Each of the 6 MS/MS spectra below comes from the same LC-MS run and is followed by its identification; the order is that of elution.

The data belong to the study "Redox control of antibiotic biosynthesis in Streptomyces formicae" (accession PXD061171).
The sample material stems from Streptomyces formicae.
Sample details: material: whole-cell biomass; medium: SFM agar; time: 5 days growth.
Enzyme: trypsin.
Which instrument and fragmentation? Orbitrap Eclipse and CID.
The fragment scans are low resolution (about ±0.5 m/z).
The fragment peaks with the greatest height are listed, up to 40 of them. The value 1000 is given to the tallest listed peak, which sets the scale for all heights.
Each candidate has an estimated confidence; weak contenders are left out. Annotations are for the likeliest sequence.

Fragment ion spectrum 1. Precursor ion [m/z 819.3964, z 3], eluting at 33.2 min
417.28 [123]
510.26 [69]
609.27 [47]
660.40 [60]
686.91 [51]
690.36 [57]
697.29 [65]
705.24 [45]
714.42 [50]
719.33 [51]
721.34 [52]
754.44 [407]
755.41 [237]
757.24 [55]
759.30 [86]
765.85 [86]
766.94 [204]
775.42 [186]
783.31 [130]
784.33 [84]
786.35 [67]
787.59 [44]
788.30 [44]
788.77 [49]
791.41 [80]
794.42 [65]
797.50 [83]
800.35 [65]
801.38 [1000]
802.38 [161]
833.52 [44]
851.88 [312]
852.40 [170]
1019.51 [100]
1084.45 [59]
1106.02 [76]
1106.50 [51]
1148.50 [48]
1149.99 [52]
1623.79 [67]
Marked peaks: y7 (697.29) | y8 +G (754.44) | y12 (1084.45) | y15 2+ +PQQ (719.33) | y17 +GE (1623.79) | b4 (833.52) | b4 2+ (417.28) | b6 +GE (1019.51) | b6 2+ (510.26) | b9 2+ +PQQ (686.91) | b11 2+ +SG (759.30) | b12 2+ +A (794.42) | b13 2+ +D (851.88) | b19 2+ (1106.02) | b10-H2O 2+ (721.34) | a3 (690.36) | y8 isotope (755.41)
Top hit: [TMTpro]-RQEDGEPQQSGADGPGPAEAR
Posterior probability: 90%
Mods: a TMTpro tag on the N-terminus; Monoisotopic mass: 2455.1648 Da; Error: +1.0 ppm; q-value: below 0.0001; Observed mass: 2455.167 Da

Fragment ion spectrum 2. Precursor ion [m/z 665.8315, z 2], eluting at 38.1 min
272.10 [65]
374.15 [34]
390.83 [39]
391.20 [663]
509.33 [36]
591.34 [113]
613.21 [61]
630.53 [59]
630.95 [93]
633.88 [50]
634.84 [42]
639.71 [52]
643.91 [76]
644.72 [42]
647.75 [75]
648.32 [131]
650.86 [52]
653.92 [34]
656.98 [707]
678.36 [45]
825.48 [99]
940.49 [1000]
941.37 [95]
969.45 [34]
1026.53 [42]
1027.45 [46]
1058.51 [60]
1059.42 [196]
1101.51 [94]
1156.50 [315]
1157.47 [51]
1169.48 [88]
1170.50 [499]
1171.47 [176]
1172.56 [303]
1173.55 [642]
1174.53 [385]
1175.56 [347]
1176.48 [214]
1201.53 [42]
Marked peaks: y3 +SER (391.20) | y8 (969.45) | b3 +[TMTpro]-GTQ (591.34) | b4 +S (678.36) | b5 +F (825.48) | b6 +D (940.49) | b7 +S (1027.45) | b8 +E (1156.50) | y3-NH3 (374.15) | precursor-H2O 2+ (656.98) | b6 isotope (941.37) | b8 isotope (1157.47)
Top hit: [TMTpro]-GTQSFDSER
Posterior probability: 99%
Mods: a TMTpro tag on the N-terminus; Monoisotopic mass: 1329.6485 Da; Error: -0.1 ppm; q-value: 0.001; Observed mass: 1329.648 Da

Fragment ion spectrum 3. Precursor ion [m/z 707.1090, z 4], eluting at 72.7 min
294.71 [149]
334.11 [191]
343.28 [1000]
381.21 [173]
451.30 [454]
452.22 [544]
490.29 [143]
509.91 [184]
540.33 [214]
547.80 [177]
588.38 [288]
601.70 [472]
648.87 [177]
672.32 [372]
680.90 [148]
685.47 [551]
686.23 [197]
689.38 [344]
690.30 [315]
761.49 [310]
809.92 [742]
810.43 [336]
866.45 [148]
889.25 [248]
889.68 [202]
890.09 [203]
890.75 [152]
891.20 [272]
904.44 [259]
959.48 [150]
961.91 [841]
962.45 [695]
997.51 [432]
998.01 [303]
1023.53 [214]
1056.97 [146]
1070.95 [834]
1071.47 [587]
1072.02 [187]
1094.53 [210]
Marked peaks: y1 +K[TMTpro] (451.30) | y2 +H (588.38) | y2 2+ (294.71) | y3 +P (685.47) | y3 2+ (343.28) | y6 2+ +DAF (509.91) | y8 2+ +YD (648.87) | y11 2+ +GQH (809.92) | y11 3+ (540.33) | y12 2+ +I (866.45) | y13 3+ +A (601.70) | y14 2+ +D (959.48) | y15 3+ +F (689.38) | b2 +[TMTpro]-GQ (490.29) | b5 +AEA (761.49) | b5 2+ (381.21) | b7 +FD (1023.53) | b8 +A (1094.53) | b8 2+ (547.80) | b14 2+ (904.44) | b15 2+ +D (961.91) | b16 2+ +A (997.51) | b17 2+ +F (1070.95) | b4-H2O (672.32)
Top hit: [TMTpro]-GQAEAFDAIGQHYDDAFPHK[TMTpro]
Posterior probability: 99%
Mods: a TMTpro tag on the N-terminus and a TMTpro tag on K20; Monoisotopic mass: 2824.4066 Da; Error: +0.1 ppm; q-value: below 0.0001; Observed mass: 2824.407 Da

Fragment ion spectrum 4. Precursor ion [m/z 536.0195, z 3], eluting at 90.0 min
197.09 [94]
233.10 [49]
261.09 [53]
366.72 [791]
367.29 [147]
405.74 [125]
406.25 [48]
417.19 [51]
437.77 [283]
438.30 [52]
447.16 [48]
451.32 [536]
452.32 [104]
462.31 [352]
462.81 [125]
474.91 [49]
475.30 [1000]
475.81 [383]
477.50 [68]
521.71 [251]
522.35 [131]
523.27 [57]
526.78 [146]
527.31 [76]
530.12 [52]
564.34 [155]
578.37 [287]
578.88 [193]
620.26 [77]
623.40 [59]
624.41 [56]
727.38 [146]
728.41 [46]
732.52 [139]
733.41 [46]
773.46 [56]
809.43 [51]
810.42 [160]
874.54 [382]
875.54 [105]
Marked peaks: y1 +K[TMTpro] (451.32) | y2 +L (564.34) | y4 +PA (732.52) | y4 2+ (366.72) | y5 2+ +T (417.19) | b4 (773.46) | b5 +T (874.54) | b5 2+ (437.77) | b7 2+ +PA (521.71) | b8 2+ +L (578.37) | b6-H2O 2+ (477.50) | y1 isotope (452.32) | y4 isotope (733.41) | b5 isotope (875.54)
Top hit: [TMTpro]-LLEITPALK[TMTpro]
Posterior probability: 99%
Mods: a TMTpro tag on the N-terminus and a TMTpro tag on K9; Monoisotopic mass: 1605.0362 Da; Error: +0.3 ppm; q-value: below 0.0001; Observed mass: 1605.037 Da

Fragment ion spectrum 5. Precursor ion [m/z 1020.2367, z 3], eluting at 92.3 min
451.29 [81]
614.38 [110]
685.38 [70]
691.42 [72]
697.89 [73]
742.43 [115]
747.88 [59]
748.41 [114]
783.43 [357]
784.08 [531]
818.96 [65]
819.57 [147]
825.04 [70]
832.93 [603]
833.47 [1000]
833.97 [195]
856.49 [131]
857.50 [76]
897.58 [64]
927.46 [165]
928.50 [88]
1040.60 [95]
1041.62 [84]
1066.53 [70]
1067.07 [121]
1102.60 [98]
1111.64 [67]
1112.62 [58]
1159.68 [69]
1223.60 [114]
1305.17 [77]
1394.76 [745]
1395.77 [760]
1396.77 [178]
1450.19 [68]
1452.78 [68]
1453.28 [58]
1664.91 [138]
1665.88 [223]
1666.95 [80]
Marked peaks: y1 +K[TMTpro] (451.29) | y2 +Y (614.38) | y4 +GA (742.43) | y5 +N (856.49) | y6 +A (927.46) | y7 +L (1040.60) | y8 +A (1111.64) | y10 +PW (1394.76) | y10 2+ (697.89) | b14 (1664.91) | b14 2+ (833.47) | b18 2+ (1067.07) | b19 2+ +A (1102.60) | b22 2+ +NGA (1223.60) | b23 2+ +Y (1305.17) | b12 2+ or y19-H2O 3+ (748.41) | b13 2+ or y12 2+ (783.43) | y5 isotope (857.50) | y6 isotope (928.50) | y8 isotope (1112.62) | y10 isotope (1395.77)
Top hit: [TMTpro]-GPLLIVSGSHDNAVPWALANGAYK[TMTpro]
Posterior probability: 98%
Mods: a TMTpro tag on the N-terminus and a TMTpro tag on K24; Monoisotopic mass: 3057.6897 Da; Error: -0.5 ppm; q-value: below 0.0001; Observed mass: 3057.688 Da

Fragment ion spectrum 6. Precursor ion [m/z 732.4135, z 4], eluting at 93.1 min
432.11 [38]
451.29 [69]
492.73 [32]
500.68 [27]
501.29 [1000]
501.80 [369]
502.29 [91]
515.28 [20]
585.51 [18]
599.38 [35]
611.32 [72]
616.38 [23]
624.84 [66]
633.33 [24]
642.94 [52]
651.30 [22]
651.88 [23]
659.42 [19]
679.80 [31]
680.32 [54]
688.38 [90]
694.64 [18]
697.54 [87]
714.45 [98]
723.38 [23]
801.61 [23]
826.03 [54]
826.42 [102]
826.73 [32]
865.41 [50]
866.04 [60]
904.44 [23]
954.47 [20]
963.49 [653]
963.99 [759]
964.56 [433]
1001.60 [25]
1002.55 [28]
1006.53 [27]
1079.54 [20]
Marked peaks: y1 +K[TMTpro] (451.29) | y5 (904.44) | y6 +P (1001.60) | y6 2+ (501.29) | y8 2+ +PV (599.38) | b12 2+ (865.41) | b14 2+ +PV (963.99)
Top hit: [TMTpro]-DLAPFRPAWLEEPVPPENLK[TMTpro]
Posterior probability: 90%
Mods: a TMTpro tag on the N-terminus and a TMTpro tag on K20; Monoisotopic mass: 2925.6250 Da; Error: -0.0 ppm; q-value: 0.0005; Observed mass: 2925.625 Da